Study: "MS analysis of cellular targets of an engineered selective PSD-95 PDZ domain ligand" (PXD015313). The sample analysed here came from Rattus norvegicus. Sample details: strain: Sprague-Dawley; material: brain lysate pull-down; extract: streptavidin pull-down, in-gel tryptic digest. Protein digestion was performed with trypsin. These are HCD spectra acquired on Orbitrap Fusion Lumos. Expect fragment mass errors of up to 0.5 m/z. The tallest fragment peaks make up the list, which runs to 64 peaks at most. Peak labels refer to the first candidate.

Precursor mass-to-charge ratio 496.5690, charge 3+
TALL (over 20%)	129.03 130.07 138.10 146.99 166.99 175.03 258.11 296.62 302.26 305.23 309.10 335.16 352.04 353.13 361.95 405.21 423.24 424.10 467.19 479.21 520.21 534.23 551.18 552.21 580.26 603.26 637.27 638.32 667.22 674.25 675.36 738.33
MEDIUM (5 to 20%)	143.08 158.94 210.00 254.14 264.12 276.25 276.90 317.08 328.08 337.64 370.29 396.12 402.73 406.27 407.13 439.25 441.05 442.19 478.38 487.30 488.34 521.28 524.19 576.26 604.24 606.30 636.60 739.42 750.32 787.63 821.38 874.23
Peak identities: y1 175.03 | y3 405.21 | y4 520.21 | y5 667.22 | y6 738.33 | b1 129.03 | b3 353.13 | b4 467.19 | b5 580.26 | b7 750.32 | b8 821.38 | b3-18 335.16 | a5 552.21 | b6 or y11(2+) 637.27 | y3 isotope 406.27 | y4 isotope 521.28 | y6 isotope 739.42
Leading candidate: (cam)-ASHNIGIAM(ox)DTER
Match probability: 60%
Competing matches: ASH(cam)NIGIAM(ox)DTER, probability 25%
Same sequence; the site is what is uncertain.
Protein match: Dihydrolipoamide acetyltransferase component of pyruvate dehydrogenase complex (Dbt, F7EMY8)
Species: Rattus norvegicus